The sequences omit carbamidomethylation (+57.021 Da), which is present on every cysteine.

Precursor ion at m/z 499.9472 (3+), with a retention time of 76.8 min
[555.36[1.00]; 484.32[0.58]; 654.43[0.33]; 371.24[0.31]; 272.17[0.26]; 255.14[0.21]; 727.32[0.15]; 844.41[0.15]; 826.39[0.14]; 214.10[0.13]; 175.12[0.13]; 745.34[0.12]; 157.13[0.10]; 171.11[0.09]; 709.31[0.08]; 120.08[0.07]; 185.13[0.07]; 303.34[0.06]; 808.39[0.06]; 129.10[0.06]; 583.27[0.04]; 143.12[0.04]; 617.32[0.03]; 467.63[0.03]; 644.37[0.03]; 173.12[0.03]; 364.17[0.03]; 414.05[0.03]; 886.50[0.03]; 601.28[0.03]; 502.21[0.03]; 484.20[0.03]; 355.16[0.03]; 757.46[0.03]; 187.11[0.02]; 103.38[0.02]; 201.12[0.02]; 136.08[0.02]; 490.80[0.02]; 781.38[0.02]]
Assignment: EDKEVGSVVAIVPR (0.99)
Elemental formula: C65H112N18O22; Calculated monoisotopic mass: 1496.8199 Da; Precursor mass error: -0.1 ppm; Share of listed intensity explained: 83%; Cleavages seen: 9 of 13; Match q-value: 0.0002; Observed mass: 1496.820 Da; Order taken from the database: E1-E4, G6-S7
Ions assigned: {"175.12": "y1 +R", "272.17": "y2 +P", "371.24": "y3 +V", "484.32": "y4 +I", "555.36": "y5 +A", "654.43": "y6 +V", "502.21": "b4", "601.28": "b5 +V", "745.34": "b7 +GS", "844.41": "b8 +V", "255.14": "y2-NH3", "355.16": "b3-H2O", "484.20": "b4-H2O", "583.27": "b5-H2O", "727.32": "b7-H2O", "364.17": "b7-H2O²⁺", "826.39": "b8-H2O", "143.12": "int(VA-CO)", "157.13": "int(AI-CO)", "171.11": "int(VA)", "185.13": "int(AI)", "187.11": "int(SV)"}

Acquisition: Peptides were produced with trypsin as the protease. Instrument used: Q Exactive HF.